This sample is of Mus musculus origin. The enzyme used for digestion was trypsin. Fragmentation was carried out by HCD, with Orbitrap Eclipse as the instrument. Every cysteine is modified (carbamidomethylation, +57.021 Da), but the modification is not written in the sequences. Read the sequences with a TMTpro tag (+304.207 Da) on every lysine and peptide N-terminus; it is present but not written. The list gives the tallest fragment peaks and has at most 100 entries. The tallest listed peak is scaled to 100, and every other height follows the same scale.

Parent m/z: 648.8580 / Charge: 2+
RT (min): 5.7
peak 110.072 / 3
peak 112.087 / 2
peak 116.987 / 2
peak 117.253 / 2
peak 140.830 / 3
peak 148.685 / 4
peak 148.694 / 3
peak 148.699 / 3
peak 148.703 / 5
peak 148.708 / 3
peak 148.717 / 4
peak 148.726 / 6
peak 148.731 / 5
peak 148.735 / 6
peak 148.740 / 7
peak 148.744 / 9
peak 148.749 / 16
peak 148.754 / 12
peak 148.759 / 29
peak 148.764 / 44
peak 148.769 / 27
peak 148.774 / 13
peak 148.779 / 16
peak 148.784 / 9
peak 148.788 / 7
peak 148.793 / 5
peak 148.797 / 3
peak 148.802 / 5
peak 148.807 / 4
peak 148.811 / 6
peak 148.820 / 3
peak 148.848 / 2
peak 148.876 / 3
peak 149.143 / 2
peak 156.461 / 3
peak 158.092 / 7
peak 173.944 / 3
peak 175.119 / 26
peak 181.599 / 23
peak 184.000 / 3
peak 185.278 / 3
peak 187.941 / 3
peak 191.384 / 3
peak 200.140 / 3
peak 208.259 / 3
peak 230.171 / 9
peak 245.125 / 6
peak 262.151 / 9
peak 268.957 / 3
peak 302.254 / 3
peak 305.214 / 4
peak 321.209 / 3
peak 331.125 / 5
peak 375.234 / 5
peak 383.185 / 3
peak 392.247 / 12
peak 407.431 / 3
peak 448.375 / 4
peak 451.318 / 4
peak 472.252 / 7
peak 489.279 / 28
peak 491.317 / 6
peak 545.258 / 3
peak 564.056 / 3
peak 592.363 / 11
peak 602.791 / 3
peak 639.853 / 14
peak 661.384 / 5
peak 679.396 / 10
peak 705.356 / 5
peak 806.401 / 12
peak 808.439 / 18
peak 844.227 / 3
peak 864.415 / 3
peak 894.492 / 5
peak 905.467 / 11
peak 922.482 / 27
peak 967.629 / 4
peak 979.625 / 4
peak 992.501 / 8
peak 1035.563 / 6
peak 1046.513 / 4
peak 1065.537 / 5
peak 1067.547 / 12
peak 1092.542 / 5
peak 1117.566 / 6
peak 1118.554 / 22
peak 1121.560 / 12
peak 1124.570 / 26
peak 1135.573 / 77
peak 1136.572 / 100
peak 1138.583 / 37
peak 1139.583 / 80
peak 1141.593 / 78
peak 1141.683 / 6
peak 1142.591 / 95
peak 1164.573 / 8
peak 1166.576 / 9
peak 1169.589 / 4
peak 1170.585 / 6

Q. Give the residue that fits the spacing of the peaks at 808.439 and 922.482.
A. Gap: 114.043 | Match: asparagine (N) | Residue mass: 114.043

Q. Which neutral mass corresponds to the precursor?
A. 1295.701 Da. Working: subtract the proton mass 1.00728 from the m/z, then multiply by 2.

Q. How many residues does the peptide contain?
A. Its length is 9 residues.

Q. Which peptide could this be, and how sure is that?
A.
* SVTSENLSR (99%)

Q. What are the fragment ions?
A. imm R-NH3 (112.087) | y1-NH3 (158.092) | y1 (175.119) | y2-NH3 (245.125) | y2 (262.151) | tag ion (305.214) | y3 (375.234) | b1 (392.247) | y4-NH3 (472.252) | y4 (489.279) | b2 (491.317) | b3 (592.363) | precursor-H2O 2+ (639.853) | b4-H2O (661.384) | b4 (679.396) | y6 (705.356) | y7 (806.401) | b5 (808.439) | a6 (894.492) | y8 (905.467) | b6 (922.482) | b7 (1035.563)

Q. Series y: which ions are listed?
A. y1, y2, y3, y4, y6, y7 and y8.

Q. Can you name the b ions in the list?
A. b1, b2, b3, b4, b5, b6 and b7.

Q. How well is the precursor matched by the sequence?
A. Computed m/z 648.8576, giving +0.7 ppm error.